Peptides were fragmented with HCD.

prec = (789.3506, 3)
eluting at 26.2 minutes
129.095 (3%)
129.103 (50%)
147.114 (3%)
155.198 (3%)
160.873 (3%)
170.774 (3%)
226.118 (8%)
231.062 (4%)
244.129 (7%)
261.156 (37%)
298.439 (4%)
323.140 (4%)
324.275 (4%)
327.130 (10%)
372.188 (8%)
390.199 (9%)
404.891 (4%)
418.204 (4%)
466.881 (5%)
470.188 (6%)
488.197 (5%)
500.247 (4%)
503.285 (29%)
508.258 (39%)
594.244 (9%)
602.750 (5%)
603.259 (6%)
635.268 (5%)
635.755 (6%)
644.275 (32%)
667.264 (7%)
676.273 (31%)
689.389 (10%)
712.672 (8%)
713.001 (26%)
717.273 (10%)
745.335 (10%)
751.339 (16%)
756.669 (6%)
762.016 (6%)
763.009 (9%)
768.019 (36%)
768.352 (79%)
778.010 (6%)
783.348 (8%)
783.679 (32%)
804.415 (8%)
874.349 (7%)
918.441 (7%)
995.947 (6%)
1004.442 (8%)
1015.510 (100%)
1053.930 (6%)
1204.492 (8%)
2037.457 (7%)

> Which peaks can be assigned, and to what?
  129.103 y1-H2O
  147.114 y1
  231.062 b2
  244.129 y2-NH3
  261.156 y2
  327.130 internal PND
  372.188 y3-H2O
  390.199 y3
  470.188 b4-H2O
  488.197 b4
  503.285 y4
  508.258 y9 2+
  594.244 b10-NH3 2+
  602.750 b10 2+
  667.264 b11-H2O 2+
  676.273 b11 2+
  689.389 y6
  717.273 b6
  768.019 prec-CH4SO 3+
  768.352 prec-CH4SO 3+ isotope
  783.348 prec-H2O 3+
  783.679 prec-NH3 3+
  804.415 y7
  874.349 b15-NH3 2+
  918.441 y8
  995.947 y17-NH3 2+
  1004.442 y17 2+
  1015.510 y9
  1204.492 b10

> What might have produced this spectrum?
DDKENDKTEEM(ox)PNDSVLENK
Assignment confidence: 0.99

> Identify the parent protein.
Nuclear autoantigenic sperm protein (NASP, P49321), residues 483 to 502.

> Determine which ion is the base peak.
m/z 1015.510 represents y9, namely the last 9 residues (PNDSVLENK), charge 1+.

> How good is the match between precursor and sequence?
The m/z should be 789.3482 in theory, so the error is +3.1 ppm.